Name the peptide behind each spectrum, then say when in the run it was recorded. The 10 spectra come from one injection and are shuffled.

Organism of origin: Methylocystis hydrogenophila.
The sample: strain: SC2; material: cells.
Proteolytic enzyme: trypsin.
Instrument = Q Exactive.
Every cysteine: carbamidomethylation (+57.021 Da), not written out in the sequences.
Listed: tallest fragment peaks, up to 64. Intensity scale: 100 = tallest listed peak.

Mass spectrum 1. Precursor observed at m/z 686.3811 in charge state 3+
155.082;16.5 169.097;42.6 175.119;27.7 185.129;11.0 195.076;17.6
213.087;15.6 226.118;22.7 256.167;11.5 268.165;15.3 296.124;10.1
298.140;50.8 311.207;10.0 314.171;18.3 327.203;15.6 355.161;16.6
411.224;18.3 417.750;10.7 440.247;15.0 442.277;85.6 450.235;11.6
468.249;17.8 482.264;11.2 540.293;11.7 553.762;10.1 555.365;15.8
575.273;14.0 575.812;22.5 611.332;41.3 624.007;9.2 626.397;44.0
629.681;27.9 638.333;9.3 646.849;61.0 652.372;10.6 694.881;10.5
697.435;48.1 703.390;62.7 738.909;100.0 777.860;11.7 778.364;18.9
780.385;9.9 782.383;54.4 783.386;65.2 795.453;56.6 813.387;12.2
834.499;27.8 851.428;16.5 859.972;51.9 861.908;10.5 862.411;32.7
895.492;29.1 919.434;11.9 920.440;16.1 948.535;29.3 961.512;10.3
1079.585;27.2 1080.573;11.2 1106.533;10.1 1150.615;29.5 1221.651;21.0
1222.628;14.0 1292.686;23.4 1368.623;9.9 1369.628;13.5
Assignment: LGPAELALAAAMNHAAIPVAR [high]
Peak labels:
738.909  y15++
442.277  y4
703.390  y14++
646.849  y13++
795.453  y16++
859.972  y17++
298.140  int(PAE)
697.435  y7
626.397  y6
169.097  int(PA)
611.332  y12++
1150.615  y11
948.535  y9
895.492  y18++
629.681  y19+++
834.499  y8
175.119  y1
1079.585  y10
1292.686  y13
226.118  int(GPA)
575.812  y11++
1221.651  y12
314.171  int(AEL)
411.224  int(PAEL)
468.249  b5
355.161  int(GPAE)
155.082  int(GP)
555.365  y5
327.203  int(ALAA)
268.165  b3
440.247  a5
540.293  y10++
450.235  b5-H2O
256.167  int(ALA)
482.264  int(PAELA)
185.129  int(LA)
417.750  y8++
652.372  b7
694.881  y14-NH3++
638.333  y13-NH3++
RT: 100.8 min

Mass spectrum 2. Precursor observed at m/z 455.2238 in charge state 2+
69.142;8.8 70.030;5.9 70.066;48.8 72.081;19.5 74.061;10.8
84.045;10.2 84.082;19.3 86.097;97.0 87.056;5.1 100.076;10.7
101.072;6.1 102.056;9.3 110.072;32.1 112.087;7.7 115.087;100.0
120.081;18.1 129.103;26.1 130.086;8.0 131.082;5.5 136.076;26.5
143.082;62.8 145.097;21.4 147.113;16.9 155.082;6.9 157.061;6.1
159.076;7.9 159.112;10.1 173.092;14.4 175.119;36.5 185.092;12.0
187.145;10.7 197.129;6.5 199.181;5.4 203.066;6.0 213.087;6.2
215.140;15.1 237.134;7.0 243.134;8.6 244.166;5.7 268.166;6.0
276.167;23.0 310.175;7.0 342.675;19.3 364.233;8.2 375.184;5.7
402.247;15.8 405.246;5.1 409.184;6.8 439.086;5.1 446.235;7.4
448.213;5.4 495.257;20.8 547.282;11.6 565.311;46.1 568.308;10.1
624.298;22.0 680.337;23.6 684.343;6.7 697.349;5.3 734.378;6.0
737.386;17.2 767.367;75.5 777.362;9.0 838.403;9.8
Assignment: AASDYNIR [high]
Peak labels:
115.087  a2
86.097  immonium L/I
767.367  y6
143.082  b2
565.311  y4
175.119  y1
136.076  immonium Y
680.337  y5
402.247  y3
838.403  y7
159.076  int(AS)
112.087  immonium R-NH3
203.066  int(SD)
375.184  y6-H2O++
131.082  int(AS-CO)
87.056  immonium N
RT: 23.8 min

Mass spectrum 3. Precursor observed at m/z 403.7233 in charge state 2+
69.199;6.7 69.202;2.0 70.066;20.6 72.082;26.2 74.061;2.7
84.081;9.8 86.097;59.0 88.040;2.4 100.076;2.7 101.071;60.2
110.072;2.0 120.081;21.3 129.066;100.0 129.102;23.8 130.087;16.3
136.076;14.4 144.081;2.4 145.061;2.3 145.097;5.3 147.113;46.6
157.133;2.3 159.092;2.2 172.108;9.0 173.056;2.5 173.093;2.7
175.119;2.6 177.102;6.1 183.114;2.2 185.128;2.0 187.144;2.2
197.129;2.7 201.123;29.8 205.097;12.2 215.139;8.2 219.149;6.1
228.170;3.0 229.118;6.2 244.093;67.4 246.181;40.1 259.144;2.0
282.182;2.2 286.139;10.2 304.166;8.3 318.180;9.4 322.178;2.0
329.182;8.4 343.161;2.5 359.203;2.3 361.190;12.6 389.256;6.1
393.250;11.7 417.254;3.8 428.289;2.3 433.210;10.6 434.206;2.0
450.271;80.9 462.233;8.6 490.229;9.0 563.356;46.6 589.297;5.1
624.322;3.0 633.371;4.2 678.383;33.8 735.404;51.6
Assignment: AGDIGFVK [high]
Peak labels:
129.066  b2
450.271  y4
244.093  b3
101.071  a2
86.097  immonium L/I
735.404  y7
563.356  y5
147.113  y1
246.181  y2
678.383  y6
201.123  int(DI-CO)
72.082  immonium V
129.102  y1-H2O
120.081  immonium F
130.087  y1-NH3
205.097  int(GF)
393.250  y3
433.210  int(DIGF)
286.139  int(GDI)
84.081  immonium K-NH3
318.180  int(IGF)
304.166  int(GFV)
229.118  int(DI)
177.102  int(GF-CO)
228.170  y2-H2O
173.056  int(GD)
343.161  int(GDIG)
88.040  immonium D
359.203  y7-H2O++
145.061  int(GD-CO)
282.182  y5++
RT: 41.7 min

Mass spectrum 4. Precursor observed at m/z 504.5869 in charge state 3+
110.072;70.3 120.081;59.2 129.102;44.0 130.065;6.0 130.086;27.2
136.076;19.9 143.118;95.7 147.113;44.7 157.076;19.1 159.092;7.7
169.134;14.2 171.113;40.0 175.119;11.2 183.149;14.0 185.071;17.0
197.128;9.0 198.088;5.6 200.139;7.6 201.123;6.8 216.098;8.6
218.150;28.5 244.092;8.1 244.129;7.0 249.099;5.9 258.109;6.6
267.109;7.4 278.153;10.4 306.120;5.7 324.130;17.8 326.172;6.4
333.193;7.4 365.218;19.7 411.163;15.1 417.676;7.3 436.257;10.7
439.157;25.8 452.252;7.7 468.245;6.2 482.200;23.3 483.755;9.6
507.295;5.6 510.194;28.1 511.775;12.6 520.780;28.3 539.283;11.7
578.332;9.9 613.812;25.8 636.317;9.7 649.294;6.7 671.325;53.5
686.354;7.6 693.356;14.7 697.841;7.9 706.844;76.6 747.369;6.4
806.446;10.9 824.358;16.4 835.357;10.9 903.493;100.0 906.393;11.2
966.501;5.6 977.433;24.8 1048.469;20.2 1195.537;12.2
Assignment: VADGEHPIDAAAFAK [high]
Peak labels:
903.493  y9
143.118  a2
706.844  y14++
110.072  immonium H
120.081  immonium F
671.325  y13++
147.113  y1
129.102  y1-H2O
171.113  b2
218.150  y2
520.780  y10++
130.086  y1-NH3
613.812  y12++
439.157  int(DGEH)
365.218  y3
324.130  int(GEH)
693.356  y7
511.775  y10-H2O++
539.283  int(PIDAAA)
806.446  y8
436.257  y4
578.332  y6
244.092  int(ADG)
697.841  y14-H2O++
452.252  y9++
200.139  y2-H2O
267.109  int(EH)
201.123  y2-NH3
258.109  int(DAA)
326.172  int(PID)
468.245  int(PIDAA)
249.099  int(EH-H2O)
306.120  int(GEH-H2O)
507.295  y5
RT: 46.7 min

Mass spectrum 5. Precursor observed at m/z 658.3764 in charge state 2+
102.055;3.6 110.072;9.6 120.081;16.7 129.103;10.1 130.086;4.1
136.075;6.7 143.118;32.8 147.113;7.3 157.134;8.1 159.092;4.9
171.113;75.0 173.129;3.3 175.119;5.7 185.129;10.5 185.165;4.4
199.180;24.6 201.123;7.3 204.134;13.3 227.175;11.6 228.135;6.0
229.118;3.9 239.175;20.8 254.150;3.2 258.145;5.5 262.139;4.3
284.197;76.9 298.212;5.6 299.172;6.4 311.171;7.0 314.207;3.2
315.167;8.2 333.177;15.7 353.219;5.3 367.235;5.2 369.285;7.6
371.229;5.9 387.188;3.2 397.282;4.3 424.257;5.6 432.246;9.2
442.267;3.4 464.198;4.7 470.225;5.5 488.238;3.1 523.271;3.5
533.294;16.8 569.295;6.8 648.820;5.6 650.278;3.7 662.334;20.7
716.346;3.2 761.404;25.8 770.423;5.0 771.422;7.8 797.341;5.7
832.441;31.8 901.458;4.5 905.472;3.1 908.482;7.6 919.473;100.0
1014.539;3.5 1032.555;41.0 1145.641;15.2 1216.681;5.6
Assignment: VALLSAVETVEGK [high]
Peak labels:
919.473  y9
284.197  b3
171.113  b2
1032.555  y10
143.118  a2
832.441  y8
761.404  y7
199.180  int(LL-CO)
662.334  y6
533.294  y5
333.177  y3
1145.641  y11
204.134  y2
227.175  int(LL)
185.129  int(AL)
129.103  y1-H2O
432.246  y4
315.167  y3-H2O
157.134  int(AL-CO)
369.285  a4
201.123  int(LS)
147.113  y1
371.229  int(LSAV)
298.212  int(ALL)
1216.681  y12
258.145  int(SAV)
901.458  y9-H2O
397.282  b4
130.086  y1-NH3
229.118  int(VE)
102.055  immonium E
1014.539  y10-H2O
173.129  int(LS-CO)
314.207  int(LLS)
387.188  int(SAVE)
RT: 81.3 min

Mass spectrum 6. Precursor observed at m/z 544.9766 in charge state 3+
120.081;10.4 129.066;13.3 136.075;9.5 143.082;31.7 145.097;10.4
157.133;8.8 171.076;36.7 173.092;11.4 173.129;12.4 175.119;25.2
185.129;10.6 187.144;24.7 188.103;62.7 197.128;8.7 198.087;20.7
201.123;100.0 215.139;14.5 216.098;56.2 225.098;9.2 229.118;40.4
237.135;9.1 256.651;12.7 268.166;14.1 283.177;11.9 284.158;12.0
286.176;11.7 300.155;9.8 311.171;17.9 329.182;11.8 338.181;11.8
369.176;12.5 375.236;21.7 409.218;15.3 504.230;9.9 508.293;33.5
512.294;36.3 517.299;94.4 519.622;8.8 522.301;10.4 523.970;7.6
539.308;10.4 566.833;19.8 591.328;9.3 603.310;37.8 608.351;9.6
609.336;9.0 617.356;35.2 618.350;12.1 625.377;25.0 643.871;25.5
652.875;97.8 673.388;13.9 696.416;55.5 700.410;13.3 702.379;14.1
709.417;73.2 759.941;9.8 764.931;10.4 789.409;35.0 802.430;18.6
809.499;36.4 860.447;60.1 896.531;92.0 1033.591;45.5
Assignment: NTLATVHSIALHSLR [high]
Peak labels:
201.123  int(TV)
652.875  y12++
517.299  y9++
896.531  y8
709.417  y13++
188.103  a2
216.098  b2
696.416  y6
1033.591  y9
809.499  y7
512.294  y4
617.356  y11++
508.293  y9-H2O++
643.871  y12-H2O++
175.119  y1
625.377  y5
187.144  int(TL-CO)
375.236  y3
198.087  b2-H2O
566.833  y10++
311.171  b3-H2O
409.218  int(ATVH)
215.139  int(TL)
268.166  int(TLA-H2O)
700.410  y13-H2O++
256.651  y4++
173.129  int(TV-CO)
338.181  int(TVH)
329.182  b3
286.176  int(TLA)
173.092  int(AT)
185.129  int(LA)
145.097  int(AT-CO)
759.941  y14++
608.351  y5-NH3
225.098  int(HS)
237.135  int(VH)
157.133  int(LA-CO)
197.128  int(TL-H2O)
RT: 60.5 min

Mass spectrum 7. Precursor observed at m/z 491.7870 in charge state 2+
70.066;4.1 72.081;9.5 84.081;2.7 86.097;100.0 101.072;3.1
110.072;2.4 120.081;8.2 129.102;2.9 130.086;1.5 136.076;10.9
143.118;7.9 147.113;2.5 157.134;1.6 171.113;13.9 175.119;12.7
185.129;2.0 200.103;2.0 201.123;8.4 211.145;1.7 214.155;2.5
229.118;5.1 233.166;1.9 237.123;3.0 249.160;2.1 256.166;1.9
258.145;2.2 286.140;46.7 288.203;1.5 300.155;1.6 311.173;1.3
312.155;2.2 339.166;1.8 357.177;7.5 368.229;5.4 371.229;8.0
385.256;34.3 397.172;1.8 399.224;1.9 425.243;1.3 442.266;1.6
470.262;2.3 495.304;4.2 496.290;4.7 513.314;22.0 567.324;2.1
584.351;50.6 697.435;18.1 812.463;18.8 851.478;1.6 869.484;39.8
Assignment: LGDLAQPLR [high]
Peak labels:
86.097  immonium L/I
584.351  y5
286.140  b3
869.484  y8
385.256  y3
513.314  y4
812.463  y7
697.435  y6
171.113  b2
175.119  y1
201.123  int(DL-CO)
371.229  a4
143.118  a2
357.177  int(GDLA)
368.229  y3-NH3
229.118  int(DL)
496.290  y4-NH3
495.304  y4-H2O
70.066  immonium P
101.072  immonium Q
470.262  b5
258.145  a3
567.324  y5-NH3
200.103  int(AQ)
185.129  int(LA)
399.224  b4
211.145  int(PL)
851.478  y8-H2O
442.266  a5
300.155  int(DLA)
157.134  int(LA-CO)
288.203  y2
RT: 50.9 min

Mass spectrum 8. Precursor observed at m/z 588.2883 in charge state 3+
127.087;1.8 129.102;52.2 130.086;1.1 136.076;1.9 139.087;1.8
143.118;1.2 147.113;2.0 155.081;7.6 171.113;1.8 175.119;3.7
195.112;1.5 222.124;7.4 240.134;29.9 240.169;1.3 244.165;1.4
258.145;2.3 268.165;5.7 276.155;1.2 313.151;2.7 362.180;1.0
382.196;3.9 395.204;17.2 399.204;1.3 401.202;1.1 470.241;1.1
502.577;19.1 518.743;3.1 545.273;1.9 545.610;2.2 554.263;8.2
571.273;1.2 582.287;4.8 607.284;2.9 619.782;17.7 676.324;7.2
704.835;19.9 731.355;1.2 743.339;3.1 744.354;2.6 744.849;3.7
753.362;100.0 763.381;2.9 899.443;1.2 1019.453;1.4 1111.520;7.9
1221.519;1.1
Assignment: EKPGIMAGTDRPDYGR [high]
Peak labels:
753.362  y14++
240.134  b2-H2O
704.835  y13++
502.577  y14+++
619.782  y11++
395.204  y3
554.263  y10++
155.081  int(PG)
676.324  y12++
268.165  int(PGI)
582.287  precursor-H2O+++
382.196  y6++
744.849  y14-NH3++
175.119  y1
518.743  y9++
607.284  y5
763.381  y6
744.354  y14-H2O++
258.145  b2
545.610  y15+++ isotope
545.273  y15+++
136.076  immonium Y
171.113  int(GI)
127.087  int(PG-CO)
1019.453  y9-NH3
399.204  int(PGIM)
143.118  int(GI-CO)
470.241  int(PGIMA)
RT: 31.6 min

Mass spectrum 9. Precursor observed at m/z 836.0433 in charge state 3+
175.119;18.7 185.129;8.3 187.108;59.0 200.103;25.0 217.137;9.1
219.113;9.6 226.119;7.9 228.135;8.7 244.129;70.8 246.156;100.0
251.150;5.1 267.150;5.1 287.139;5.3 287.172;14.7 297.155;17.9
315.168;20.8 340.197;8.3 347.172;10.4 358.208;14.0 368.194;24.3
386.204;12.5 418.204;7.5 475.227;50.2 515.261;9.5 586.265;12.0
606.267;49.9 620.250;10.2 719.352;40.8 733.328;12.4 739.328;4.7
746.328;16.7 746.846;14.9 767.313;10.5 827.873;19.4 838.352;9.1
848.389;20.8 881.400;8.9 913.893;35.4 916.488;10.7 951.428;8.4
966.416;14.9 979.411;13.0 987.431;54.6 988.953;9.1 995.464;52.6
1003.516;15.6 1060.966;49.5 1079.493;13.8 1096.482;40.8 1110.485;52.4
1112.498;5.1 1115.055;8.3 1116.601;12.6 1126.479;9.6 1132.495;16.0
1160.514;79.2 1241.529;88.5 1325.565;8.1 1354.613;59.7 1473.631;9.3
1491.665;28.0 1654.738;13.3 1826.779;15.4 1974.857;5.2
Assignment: SVGAAFFGDYHLMDFELMGGDAR [high]
Peak labels:
246.156  y2
1241.529  y11
1160.514  y21++
244.129  b3
1354.613  y12
187.108  b2
987.431  y17++
995.464  y9
1110.485  y10
475.227  y5
606.267  y6
1060.966  y18++
719.352  y7
1096.482  y19++
913.893  y16++
1491.665  y13
200.103  int(GAA)
368.194  b5-H2O
848.389  y8
315.168  b4
827.873  y14++
175.119  y1
297.155  b4-H2O
1826.779  y16
287.172  a4
358.208  a5
1654.738  y14
386.204  b5
347.172  int(GAAF)
219.113  int(AF)
515.261  b6-H2O
228.135  int(VGA)
226.119  b3-H2O
418.204  y4
251.150  int(HL)
RT: 111.1 min

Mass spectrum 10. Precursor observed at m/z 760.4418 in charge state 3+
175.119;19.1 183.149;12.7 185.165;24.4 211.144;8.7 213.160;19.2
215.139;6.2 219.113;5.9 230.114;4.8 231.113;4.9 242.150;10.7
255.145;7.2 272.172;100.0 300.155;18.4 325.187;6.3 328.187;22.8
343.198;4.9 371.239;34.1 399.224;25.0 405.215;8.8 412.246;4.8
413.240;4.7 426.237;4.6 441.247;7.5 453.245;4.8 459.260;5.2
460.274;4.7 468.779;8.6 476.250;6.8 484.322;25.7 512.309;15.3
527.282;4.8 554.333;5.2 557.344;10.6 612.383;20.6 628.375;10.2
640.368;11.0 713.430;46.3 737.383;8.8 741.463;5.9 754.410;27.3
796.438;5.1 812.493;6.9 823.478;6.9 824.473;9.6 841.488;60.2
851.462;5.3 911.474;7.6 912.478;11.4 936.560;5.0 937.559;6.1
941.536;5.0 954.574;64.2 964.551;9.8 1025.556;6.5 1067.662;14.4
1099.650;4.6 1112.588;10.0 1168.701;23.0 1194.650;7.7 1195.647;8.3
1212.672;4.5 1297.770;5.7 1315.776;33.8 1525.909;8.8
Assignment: VLDALGANPIFTILQTQLVPR [high]
Peak labels:
272.172  y2
954.574  y8
841.488  y7
713.430  y6
371.239  y3
1315.776  y11
754.410  b8
484.322  y4
399.224  b4
185.165  a2
1168.701  y10
328.187  b3
612.383  y5
213.160  b2
175.119  y1
300.155  int(LDA)
512.309  b5
1067.662  y9
183.149  int(PI-CO)
640.368  b7
242.150  int(LQ)
964.551  b10
1525.909  y13
737.383  b8-NH3
211.144  int(PI)
1195.647  b12-H2O isotope
1194.650  b12-H2O
255.145  y2-NH3
823.478  y7-H2O
325.187  int(NPI)
215.139  int(TI)
1297.770  y11-H2O
851.462  b9
459.260  int(PIFT)
936.560  y8-H2O
343.198  int(LQT)
412.246  y7-H2O++
230.114  int(QT)
413.240  int(LDAL)
1212.672  b12
RT: 119.2 min